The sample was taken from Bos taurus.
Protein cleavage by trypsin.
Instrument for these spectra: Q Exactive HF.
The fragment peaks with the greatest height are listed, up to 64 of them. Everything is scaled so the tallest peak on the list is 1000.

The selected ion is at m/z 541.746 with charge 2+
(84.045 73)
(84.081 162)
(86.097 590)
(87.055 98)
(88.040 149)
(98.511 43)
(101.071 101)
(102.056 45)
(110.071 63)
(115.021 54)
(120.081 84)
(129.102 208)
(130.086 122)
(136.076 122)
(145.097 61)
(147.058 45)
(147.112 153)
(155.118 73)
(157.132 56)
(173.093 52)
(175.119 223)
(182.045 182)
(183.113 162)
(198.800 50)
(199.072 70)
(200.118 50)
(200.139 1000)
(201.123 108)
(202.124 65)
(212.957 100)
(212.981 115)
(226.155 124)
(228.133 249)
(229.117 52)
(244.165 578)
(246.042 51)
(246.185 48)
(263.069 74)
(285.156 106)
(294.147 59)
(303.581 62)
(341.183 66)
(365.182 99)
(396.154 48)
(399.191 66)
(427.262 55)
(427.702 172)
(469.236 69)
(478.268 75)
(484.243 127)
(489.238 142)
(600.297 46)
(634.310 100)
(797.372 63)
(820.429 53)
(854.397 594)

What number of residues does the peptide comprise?
A total of 9 residues.

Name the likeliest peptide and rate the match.
  DM[Oxidation]NEVLAM[Oxidation]K | high

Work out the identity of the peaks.
* 84.05 = E-H2O immonium
* 84.08 = K-NH3 immonium
* 86.10 = L/I immonium
* 87.06 = N immonium
* 88.04 = a1
* 102.06 = E immonium
* 129.10 = y1-H2O
* 130.09 = y1-NH3
* 147.11 = y1
* 199.07 = b2-CH4SO
* 263.07 = b2
* 294.15 = y2
* 365.18 = y3
* 478.27 = y4

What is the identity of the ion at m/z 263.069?
mz=263.069; ion=b2; description=the first 2 residues (DM), charge 1+

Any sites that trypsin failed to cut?
Count: 0.

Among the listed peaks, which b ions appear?
b2.

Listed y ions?
y1, y2, y3 and y4.